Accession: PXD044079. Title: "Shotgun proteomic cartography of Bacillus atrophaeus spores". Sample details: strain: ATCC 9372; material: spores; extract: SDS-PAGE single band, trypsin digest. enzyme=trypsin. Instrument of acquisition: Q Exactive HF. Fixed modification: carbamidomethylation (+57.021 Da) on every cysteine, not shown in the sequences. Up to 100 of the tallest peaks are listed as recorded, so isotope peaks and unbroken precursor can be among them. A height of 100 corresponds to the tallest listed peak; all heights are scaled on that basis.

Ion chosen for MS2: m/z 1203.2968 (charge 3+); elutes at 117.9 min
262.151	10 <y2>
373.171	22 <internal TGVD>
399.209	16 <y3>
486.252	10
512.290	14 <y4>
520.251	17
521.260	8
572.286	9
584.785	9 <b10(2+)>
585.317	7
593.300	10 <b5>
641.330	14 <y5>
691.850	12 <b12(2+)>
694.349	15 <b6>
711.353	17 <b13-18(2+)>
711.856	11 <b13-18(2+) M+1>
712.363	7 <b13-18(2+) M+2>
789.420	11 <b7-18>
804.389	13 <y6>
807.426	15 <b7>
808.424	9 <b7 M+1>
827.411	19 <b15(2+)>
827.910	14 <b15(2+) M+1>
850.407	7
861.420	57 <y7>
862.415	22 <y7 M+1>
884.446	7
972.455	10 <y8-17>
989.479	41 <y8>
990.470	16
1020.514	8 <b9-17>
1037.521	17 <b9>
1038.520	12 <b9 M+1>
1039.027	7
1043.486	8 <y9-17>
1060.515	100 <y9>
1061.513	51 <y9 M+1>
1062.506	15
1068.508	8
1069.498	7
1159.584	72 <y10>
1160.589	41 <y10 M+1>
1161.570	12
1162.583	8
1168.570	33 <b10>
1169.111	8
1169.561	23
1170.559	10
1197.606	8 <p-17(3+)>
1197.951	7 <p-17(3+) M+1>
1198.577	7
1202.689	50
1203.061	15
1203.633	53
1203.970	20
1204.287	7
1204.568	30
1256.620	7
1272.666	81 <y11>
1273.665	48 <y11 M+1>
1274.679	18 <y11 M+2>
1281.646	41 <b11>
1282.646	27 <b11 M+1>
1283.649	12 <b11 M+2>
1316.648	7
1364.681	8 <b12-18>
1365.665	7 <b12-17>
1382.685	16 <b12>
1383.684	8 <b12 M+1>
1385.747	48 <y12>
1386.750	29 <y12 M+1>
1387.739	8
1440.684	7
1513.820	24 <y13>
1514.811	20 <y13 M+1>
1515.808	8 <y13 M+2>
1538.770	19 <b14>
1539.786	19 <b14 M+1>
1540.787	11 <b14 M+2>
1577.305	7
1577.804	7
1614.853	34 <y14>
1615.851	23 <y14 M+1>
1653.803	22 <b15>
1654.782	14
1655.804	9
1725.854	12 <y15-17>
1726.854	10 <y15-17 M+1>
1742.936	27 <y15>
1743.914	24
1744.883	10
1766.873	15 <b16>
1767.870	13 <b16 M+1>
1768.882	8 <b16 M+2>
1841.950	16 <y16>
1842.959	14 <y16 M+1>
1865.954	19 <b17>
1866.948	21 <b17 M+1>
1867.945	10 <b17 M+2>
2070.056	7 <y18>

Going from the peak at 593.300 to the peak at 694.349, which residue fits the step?
The gap amounts to 101.049; the matching residue is threonine (T) at residue mass 101.048.

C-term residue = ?
R, that is, arginine.

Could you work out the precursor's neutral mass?
By the relation M = (m/z − 1.00728) × 3, M is 3606.869 Da.

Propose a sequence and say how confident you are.
VQVEHTITEMITGVDIVQTQILVAQGYELHSR
Confidence: 99%